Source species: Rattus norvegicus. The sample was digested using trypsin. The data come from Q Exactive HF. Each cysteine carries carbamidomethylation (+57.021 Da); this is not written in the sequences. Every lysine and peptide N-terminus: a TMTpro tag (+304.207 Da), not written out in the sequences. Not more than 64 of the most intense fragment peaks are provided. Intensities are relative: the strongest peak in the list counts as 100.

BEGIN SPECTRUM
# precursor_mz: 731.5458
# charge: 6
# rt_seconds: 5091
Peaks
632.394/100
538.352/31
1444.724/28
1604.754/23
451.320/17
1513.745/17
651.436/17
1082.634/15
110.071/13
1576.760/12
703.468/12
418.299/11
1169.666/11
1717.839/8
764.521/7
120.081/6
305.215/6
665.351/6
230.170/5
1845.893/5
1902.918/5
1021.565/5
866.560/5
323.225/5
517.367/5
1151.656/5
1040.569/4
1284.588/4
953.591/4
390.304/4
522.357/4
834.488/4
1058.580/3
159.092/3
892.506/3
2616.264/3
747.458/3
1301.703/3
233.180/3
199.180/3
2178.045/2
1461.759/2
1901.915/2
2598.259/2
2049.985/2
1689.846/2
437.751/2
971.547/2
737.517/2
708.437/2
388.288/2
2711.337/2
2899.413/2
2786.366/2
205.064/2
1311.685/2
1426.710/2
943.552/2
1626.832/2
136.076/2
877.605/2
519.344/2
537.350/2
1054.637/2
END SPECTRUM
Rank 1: KESESCDCLQGFQLTHSLGGGTGSGM[Oxidation]GTLLISK (high, 99%)
Molecular formula: C167[13C]21H310N44[15N]6O62S3
Precursor error: -0.4 ppm
Intensity explained: 53%
Backbone bonds with an ion: 20 of 32
Observed mass: 4383.231 Da
Peak annotations: y1 = 451.320, y2 = 538.352, y3 = 651.436, y4 = 764.521, y5 = 877.605, b1 = 737.517, b2 = 866.560, b3 = 953.591, b4 = 1082.634, b5 = 1169.666, b6++ = 665.351, b7 = 1444.724, b8 = 1604.754, b9 = 1717.839, b10 = 1845.893, b11 = 1902.918, b12 = 2049.985, b13 = 2178.045, b17 = 2616.264, b19 = 2786.366, y26-H2O++ = 1461.759, b5-H2O = 1151.656, b6-H2O = 1311.685, b7-H2O = 1426.710, b17-H2O = 2598.259, b18-H2O = 2711.337, a4 = 1054.637, a8 = 1576.760, a9 = 1689.846, internal GM[Oxidation] = 205.064, imm. H = 110.071, imm. F = 120.081, cleaved tag = 305.215